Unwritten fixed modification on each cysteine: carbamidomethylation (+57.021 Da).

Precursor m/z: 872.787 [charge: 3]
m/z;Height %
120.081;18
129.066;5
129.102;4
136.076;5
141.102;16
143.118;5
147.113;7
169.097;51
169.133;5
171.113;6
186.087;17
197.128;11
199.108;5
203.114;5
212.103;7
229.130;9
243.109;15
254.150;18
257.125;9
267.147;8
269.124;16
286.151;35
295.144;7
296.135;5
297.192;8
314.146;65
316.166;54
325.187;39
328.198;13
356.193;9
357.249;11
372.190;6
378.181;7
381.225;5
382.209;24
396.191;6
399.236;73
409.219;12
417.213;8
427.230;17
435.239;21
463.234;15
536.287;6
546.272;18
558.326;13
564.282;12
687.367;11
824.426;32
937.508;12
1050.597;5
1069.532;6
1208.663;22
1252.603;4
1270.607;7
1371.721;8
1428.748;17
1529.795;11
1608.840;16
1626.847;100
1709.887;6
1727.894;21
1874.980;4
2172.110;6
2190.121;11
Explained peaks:
147.113,y1
357.249,y3
558.326,y6
687.367,y7
824.426,y8
937.508,y9
1050.597,y10
1208.663,y12
1371.721,y13
1428.748,y14
1529.795,y15
1626.847,y16
1727.894,y17
1874.980,y18
2190.121,y21
129.066,b2
186.087,b3
257.125,b4
314.146,b5
427.230,b6
129.102,y1-18
1608.840,y16-18
1709.887,y17-18
2172.110,y21-18
296.135,b5-18
409.219,b6-18
229.130,a4
286.151,a5
399.236,a6
141.102,internal PA-28
143.118,internal GI-28
169.097,internal PA
171.113,internal GI
199.108,internal TP
243.109,internal GGAG
267.147,internal FF-28
295.144,internal FF
316.166,internal PAF
378.181,internal FFT-18
396.191,internal FFT
463.234,internal PAFF
564.282,internal PAFFT
120.081,Imm-F
136.076,Imm-Y
Peptide: AGGAGIPAFFTPTGYGTLIHEGGSPIK
Confidence: 99%
Modifications: none; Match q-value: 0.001; Protein's organism: Spodoptera frugiperda; Neutral mass: 2615.339 Da

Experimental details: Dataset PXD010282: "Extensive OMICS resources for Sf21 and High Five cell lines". The study's record names Spodoptera frugiperda and Trichoplusia ni. Protein cleavage by trypsin. Peaks come from MaxQuant's processed lists, in which most multiply charged fragments are given as 1+.